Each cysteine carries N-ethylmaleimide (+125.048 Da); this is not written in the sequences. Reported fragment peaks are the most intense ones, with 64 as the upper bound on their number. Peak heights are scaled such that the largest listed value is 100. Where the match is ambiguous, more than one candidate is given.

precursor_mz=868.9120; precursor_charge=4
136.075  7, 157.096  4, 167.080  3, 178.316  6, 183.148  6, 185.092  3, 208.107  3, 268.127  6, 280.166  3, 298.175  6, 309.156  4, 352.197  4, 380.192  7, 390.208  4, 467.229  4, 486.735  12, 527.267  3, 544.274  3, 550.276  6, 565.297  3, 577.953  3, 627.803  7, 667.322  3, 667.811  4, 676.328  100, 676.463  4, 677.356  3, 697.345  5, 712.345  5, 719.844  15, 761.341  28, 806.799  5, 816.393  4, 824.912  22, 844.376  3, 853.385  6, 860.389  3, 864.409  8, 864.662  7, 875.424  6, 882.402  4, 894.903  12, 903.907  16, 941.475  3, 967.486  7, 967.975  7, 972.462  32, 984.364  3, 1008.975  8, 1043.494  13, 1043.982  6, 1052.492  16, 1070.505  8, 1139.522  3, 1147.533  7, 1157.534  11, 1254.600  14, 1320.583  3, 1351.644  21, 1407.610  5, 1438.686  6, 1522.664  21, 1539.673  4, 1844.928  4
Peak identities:
* 390.208 = y4
* 527.267 = y5 +H
* 712.345 = y7 +AN
* 875.424 = y8 +Y
* 972.462 = y9 +P
* 486.735 = y9^2+
* 1043.494 = y10 +A
* 1157.534 = y11 +N
* 1254.600 = y12 +P
* 627.803 = y12^2+
* 1351.644 = y13 +P
* 676.328 = y13^2+
* 1438.686 = y14 +S
* 719.844 = y14^2+
* 824.912 = y16^2+ +PL
* 550.276 = y16^3+
* 967.486 = y19^2+ +PST
* 544.274 = b9^2+
* 1539.673 = b13
* 1139.522 = y11-H2O
* 667.322 = y13-H2O^2+
* 667.811 = y13-NH3^2+
* 816.393 = y16-NH3^2+
* 208.107 = b2-H2O
* 697.345 = b6-NH3
* 941.475 = b8-NH3
* 1070.505 = b9-NH3
* 1320.583 = b11-NH3
* 1407.610 = b12-NH3
* 1522.664 = b13-NH3
* 761.341 = b13-H2O^2+
* 853.385 = b15-H2O^2+
* 903.907 = b16-H2O^2+
* 1008.975 = b18-H2O^2+
* 1052.492 = b19-H2O^2+
* 864.409 = precursor-H2O^4+
* 864.662 = precursor-NH3^4+
* 157.096 = int PS-CO
* 167.080 = int PS-H2O
* 185.092 = int PS
* 280.166 = int PLS-H2O
* 298.175 = int PLS
* 309.156 = int PPN
* 380.192 = int PPNA
* 136.075 = imm(Y)
Peptide matches: {"QPAFNRPFESYSDPSTPLSPPNAPYANHAGSR": "90%"}
Calculated mass: 3471.6232 Da; Error: -1.2 ppm; Backbone bonds with an ion: 13 of 31; Protein match: Proteophosphoglycan ppg4 (FGENESH: predicted gene_3.141, A0A0K3C804); Residues: 1116-1147; Observed mass: 3471.619 Da

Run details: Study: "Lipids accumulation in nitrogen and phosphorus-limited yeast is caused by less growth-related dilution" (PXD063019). Species listed for the study: Yarrowia lipolytica and Rhodotorula toruloides. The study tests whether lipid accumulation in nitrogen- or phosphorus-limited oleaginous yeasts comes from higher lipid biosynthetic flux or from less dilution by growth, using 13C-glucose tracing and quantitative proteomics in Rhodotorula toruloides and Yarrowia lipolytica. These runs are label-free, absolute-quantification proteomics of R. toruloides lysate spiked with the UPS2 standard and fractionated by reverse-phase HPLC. Conditions of this sample: strain: IFO0880; material: cells; method: label-free data-dependent acquisition, Orbitrap Fusion Lumos. Protease: trypsin. Ion dissociation was performed by HCD.